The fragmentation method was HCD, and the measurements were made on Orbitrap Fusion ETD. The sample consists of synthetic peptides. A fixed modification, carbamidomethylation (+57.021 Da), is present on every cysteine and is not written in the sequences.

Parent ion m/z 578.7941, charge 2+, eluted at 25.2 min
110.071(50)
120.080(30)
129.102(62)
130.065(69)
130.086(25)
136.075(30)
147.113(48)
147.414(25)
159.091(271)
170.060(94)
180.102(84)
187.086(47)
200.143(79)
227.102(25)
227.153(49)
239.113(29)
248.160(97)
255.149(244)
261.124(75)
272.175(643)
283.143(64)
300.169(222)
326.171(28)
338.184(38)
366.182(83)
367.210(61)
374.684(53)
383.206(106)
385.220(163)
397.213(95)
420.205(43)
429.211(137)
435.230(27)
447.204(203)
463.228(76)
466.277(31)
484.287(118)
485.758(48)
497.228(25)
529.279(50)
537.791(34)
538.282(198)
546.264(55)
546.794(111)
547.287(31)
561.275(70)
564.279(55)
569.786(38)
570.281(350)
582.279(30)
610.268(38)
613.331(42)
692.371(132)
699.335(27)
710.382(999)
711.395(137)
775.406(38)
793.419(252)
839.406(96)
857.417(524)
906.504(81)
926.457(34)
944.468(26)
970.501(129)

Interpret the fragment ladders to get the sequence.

The 2+ precursor at m/z 578.7941 corresponds to a neutral mass of 1155.574 Da.

y series, read from the C-terminus, beginning at water plus a proton (19.018):
y1 147.113: +128.095 = K
y2 248.160: +101.047 = T
y3 385.220: +137.060 = H
y4 484.287: +99.067 = V
y5 613.331: +129.044 = E
y6 710.382: +97.051 = P
y7 857.417: +147.035 = M(+15.99)
y8 970.501: +113.084 = L/I
Last y -> MH+ (whole peptide): 186.08 = W

b series read N-terminus first; origin at a proton (1.007):
b2 300.169: +299.162 = possibly L/I + W (order not shown)
b3 447.204: +147.035 = M(+15.99)

It matches WLM[+15.9949]PEVHTK, which is 1155.575 Da by calculation. Telling L from I takes more than these masses.

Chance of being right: 99%
Identified fragments: y6 at 710.382 | a2 at 272.175 | y7 at 857.417 | prec-NH3 2+ at 570.281 | immonium W at 159.091 | y7-CH4SO at 793.419 | b2 at 300.169 | b3 at 447.204 | y3 at 385.220 | y6 isotope at 711.395 | y7 2+ at 429.211 | y6-H2O at 692.371 | y8 at 970.501 | y4 at 484.287 | prec-CH4SO 2+ at 546.794 | b3-CH4SO at 383.206 | y2 at 248.160 | y7-H2O at 839.406 | y7-CH4SO 2+ at 397.213 | internal EVH at 366.182 | y8-CH4SO at 906.504 | internal PEVH at 463.228 | internal LM[+15.9949] at 261.124 | y1-H2O at 129.102 | y3-H2O at 367.210 | internal PEVHT at 564.279 | immonium H at 110.071 | y1 at 147.113 | y8 2+ at 485.758 | y7-H2O 2+ at 420.205 | y5 at 613.331 | internal VHT at 338.184 | prec-H2O 2+ at 569.786 | prec-CH4SO 2+ isotope at 547.287 | y4-H2O at 466.277 | internal HT at 239.113 | internal PEV at 326.171 | internal PE at 227.102 | y1-NH3 at 130.086